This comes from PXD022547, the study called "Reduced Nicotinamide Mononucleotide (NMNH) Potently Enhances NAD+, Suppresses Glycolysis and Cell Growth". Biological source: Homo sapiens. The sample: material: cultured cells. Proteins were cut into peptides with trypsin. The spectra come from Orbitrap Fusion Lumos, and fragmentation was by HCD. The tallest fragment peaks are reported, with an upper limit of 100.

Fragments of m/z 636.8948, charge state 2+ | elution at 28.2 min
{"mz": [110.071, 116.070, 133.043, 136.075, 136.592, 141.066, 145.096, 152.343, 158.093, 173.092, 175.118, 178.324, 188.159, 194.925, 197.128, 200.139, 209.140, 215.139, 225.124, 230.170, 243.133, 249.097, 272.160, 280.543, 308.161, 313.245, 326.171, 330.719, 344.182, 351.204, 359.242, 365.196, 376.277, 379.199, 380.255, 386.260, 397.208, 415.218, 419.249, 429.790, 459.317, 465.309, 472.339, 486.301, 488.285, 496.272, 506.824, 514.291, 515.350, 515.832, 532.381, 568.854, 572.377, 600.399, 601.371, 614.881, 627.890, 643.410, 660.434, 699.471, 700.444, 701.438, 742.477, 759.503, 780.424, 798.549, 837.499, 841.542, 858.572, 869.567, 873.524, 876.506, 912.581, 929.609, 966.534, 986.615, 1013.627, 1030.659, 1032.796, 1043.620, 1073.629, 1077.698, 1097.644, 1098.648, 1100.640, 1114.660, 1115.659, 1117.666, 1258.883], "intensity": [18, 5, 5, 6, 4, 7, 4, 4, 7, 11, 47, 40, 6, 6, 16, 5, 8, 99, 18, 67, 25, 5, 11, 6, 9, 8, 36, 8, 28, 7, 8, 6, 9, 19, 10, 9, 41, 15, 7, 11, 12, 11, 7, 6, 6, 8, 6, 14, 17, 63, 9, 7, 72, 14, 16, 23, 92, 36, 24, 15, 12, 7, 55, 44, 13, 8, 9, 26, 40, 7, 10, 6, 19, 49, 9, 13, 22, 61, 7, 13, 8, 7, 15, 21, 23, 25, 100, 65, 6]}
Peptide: ELTAVVQK[+229.1629]R [0.99]
Modified residues: a TMT 6/10/11-plex tag on K8; Theoretical neutral mass: 1271.7764 Da; Precursor mass error: -1.1 ppm; Explained intensity: 60%; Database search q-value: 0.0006; Source protein: Small ribosomal subunit protein uS3 (RPS3, P23396); Neutral mass: 1271.775 Da; Order not fixed by the main ion series: none
Interpreted peaks:
y(1): 175.118
y(2): 532.381
y(3): 660.434
y(4): 759.503
y(4) 2+: 380.255
y(5): 858.572
y(5) 2+: 429.790
y(6): 929.609
y(6) 2+: 465.309
y(7): 1030.659
y(7) 2+: 515.832
y(8) 2+: 572.377
b(2): 243.133
b(3): 344.182
b(4): 415.218
b(5): 514.291
y(1)-NH3: 158.093
y(2)-NH3: 515.350
y(3)-NH3: 643.410
y(4)-NH3: 742.477
y(5)-NH3: 841.542
y(6)-NH3: 912.581
y(7)-NH3: 1013.627
y(7)-H2O 2+: 506.824
b(2)-H2O: 225.124
b(3)-H2O: 326.171
b(4)-H2O: 397.208
b(5)-H2O: 496.272
a(2): 215.139
p-H2O 2+: 627.890
int. TA-CO: 145.096
int. TA: 173.092
int. TAV: 272.160
cleaved tag: 230.170